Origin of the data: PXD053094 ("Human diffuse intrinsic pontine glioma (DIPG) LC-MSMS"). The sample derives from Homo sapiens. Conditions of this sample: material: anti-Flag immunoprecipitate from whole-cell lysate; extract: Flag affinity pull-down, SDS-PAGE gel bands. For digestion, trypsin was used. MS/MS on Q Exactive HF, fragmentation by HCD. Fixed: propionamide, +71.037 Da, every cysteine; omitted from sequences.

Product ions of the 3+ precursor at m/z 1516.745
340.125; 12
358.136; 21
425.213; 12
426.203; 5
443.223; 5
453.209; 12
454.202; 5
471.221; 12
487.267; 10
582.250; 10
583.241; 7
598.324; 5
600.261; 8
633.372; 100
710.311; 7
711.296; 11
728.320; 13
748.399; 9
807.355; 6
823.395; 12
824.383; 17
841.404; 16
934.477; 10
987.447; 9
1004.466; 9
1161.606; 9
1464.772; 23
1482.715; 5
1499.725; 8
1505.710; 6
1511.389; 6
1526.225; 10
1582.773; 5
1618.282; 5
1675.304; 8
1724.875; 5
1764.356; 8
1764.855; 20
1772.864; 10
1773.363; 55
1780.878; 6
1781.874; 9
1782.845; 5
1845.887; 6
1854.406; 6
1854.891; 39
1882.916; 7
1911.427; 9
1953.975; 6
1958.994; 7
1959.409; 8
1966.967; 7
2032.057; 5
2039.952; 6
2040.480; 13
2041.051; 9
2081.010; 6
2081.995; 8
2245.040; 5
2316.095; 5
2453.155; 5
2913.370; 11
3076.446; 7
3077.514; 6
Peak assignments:
- y5, 633.372
- y6, 748.399
- y7, 934.477
- y9, 1161.606
- y12, 1464.772
- y16, 1780.878
- y32^2+, 1772.864
- y33^2+, 1854.406
- b3, 358.136
- b4, 471.221
- b5, 600.261
- b6, 728.320
- b7, 841.404
- b8, 1004.466
- y19-H2O, 2081.995
- y32-NH3^2+, 1764.356
- y33-NH3^2+, 1845.887
- b3-H2O, 340.125
- b4-H2O, 453.209
- b5-H2O, 582.250
- b5-NH3, 583.241
- b6-H2O, 710.311
- b6-NH3, 711.296
- b7-H2O, 823.395
- b7-NH3, 824.383
- b8-NH3, 987.447
- a4, 443.223
- int PFNK, 487.267
- y32-NH3^2+ isotope, 1764.855
- y16 isotope, 1781.874
Match: ENNIEQIYPVNAISFHNIHNTFATGGSDGFVNIWDPFNKK
Estimated confidence: 90%
Other contenders: none close
Modified residues: none
Formula: C207H299N55O62
Theoretical neutral mass: 4547.1935 Da
Explained intensity: 57%
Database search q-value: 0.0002
Protein match: Mitotic checkpoint protein BUB3 (BUB3, O43684)
Taxon: Homo sapiens